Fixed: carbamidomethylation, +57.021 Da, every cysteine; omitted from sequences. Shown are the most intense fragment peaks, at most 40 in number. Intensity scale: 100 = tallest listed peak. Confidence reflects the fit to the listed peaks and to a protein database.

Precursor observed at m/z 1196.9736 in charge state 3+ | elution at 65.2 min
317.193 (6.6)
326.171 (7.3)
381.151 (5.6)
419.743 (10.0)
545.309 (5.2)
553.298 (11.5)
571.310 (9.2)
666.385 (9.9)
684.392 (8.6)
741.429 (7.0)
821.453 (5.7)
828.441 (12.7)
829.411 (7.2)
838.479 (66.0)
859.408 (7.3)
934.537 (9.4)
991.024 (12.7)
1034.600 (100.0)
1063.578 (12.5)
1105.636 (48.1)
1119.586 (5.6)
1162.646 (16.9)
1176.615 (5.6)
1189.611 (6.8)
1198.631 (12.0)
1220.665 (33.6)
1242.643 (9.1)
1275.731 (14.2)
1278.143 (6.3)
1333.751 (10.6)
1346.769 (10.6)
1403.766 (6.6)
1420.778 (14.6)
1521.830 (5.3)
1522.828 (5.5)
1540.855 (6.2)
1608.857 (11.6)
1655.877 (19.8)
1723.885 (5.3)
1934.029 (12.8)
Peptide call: TVLDAALLHEVIAGHDPLDSTSIDAPVPPVVEAAR
Confidence: 99%
Modified residues: none | Formula: C159H258N42O52 | Calculated monoisotopic mass: 3587.8835 Da | Intensity explained: 91% | Cleavages seen: 21 of 34 | Order not fixed by the main ion series: T1-A6, L8-H9, G14-H15, P17-L18, P26-V27, P29-V30, V31-E32, A33-R35
What each peak is: y3 at 317.193 | DPL internal at 326.171 | AGHD internal at 381.151 | y8++ at 419.743 | y5 at 545.309 | b6-H2O at 553.298 | b6 at 571.310 | b7-H2O at 666.385 | b7 at 684.392 | y7 at 741.429 | y8-NH3 at 821.453 | b16++ at 828.441 | y8 at 838.479 | b9 at 934.537 | b19++ at 991.024 | y10 at 1034.600 | b10 at 1063.578 | y11 at 1105.636 | b11 at 1162.646 | y12 at 1220.665 | b24++ at 1242.643 | b12 at 1275.731 | b25++ at 1278.143 | y13 at 1333.751 | b13 at 1346.769 | y14 at 1420.778 | y15 at 1521.830 | y15 M+1 at 1522.828 | b15 at 1540.855 | y16 at 1608.857 | b16 at 1655.877 | y17 at 1723.885 | y19 at 1934.029

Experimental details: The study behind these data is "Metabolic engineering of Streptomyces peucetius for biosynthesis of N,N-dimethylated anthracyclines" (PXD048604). The sample is from Streptomyces peucetius subsp. caesius. Enzymatic digestion was performed using trypsin. Recorded with HCD fragmentation (instrument: Q Exactive HF).